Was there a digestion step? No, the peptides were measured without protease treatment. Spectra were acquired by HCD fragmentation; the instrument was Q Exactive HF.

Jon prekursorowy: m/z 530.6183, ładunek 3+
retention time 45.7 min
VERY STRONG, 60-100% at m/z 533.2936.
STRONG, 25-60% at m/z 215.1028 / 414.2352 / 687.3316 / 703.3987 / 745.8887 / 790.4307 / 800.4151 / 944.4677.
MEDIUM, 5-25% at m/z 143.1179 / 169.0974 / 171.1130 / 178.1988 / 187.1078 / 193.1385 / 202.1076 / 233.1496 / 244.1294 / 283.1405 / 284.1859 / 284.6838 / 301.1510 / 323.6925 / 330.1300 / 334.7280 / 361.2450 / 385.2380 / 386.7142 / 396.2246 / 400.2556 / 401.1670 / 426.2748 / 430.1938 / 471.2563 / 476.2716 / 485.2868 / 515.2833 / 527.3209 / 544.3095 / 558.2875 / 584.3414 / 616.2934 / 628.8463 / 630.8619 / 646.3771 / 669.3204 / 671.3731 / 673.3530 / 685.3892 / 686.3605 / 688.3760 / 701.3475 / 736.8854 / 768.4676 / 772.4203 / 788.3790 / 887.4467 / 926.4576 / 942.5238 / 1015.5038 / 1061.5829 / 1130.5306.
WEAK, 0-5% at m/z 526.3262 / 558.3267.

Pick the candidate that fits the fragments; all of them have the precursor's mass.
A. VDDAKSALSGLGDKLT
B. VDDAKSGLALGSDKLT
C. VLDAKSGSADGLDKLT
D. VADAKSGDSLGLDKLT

A = VDDAKSALSGLGDKLT.

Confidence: 0.99
Peak labels: int. GL-CO (143.1179) | int. GL (171.1130) | a2 (187.1078) | b2 (215.1028) | y2 (233.1496) | int. DK (244.1294) | int. GDK (301.1510) | y6²⁺ (323.6925) | b3 (330.1300) | y3 (361.2450) | y8-H2O²⁺ (386.7142) | int. KSAL (400.2556) | b4 (401.1670) | int. LGDK (414.2352) | int. DDAK (430.1938) | y4 (476.2716) | y5-H2O (515.2833) | y5 (533.2936) | b6 (616.2934) | y13²⁺ (630.8619) | y6 (646.3771) | b7-H2O (669.3204) | y7-H2O (685.3892) | b7 (687.3316) | y14²⁺ (688.3760) | y7 (703.3987) | y15-H2O²⁺ (736.8854) | y15²⁺ (745.8887) | y8-H2O (772.4203) | y8 (790.4307) | b8 (800.4151) | b9 (887.4467) | b10-H2O (926.4576) | b10 (944.4677) | y11 (1061.5829)